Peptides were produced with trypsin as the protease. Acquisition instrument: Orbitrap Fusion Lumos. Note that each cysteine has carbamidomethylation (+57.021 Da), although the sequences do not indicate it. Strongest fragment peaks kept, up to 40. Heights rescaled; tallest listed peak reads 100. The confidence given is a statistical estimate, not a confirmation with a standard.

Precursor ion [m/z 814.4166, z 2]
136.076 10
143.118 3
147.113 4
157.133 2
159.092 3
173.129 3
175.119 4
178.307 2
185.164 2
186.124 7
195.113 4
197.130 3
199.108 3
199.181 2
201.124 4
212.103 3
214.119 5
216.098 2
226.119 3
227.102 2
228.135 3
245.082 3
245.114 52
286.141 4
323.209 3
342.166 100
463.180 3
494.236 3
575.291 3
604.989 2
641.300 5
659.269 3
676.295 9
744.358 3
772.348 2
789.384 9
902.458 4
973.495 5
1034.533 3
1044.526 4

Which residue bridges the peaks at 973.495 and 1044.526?
Spacing 71.031 -> alanine (A), residue mass 71.037.

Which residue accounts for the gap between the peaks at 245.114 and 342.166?
The spacing comes out at 97.052. That corresponds to proline (P), residue mass 97.053.

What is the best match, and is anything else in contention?
1. NVFDEAILAALEPPE (99%)

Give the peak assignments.
245.114 y2
342.166 y3
214.119 b2
676.295 b6
789.384 b7
902.458 b8
973.495 b9
1044.526 b10
227.102 y2-H2O
659.269 b6-NH3
772.348 b7-NH3
186.124 a2
195.113 int PP
463.180 int FDEA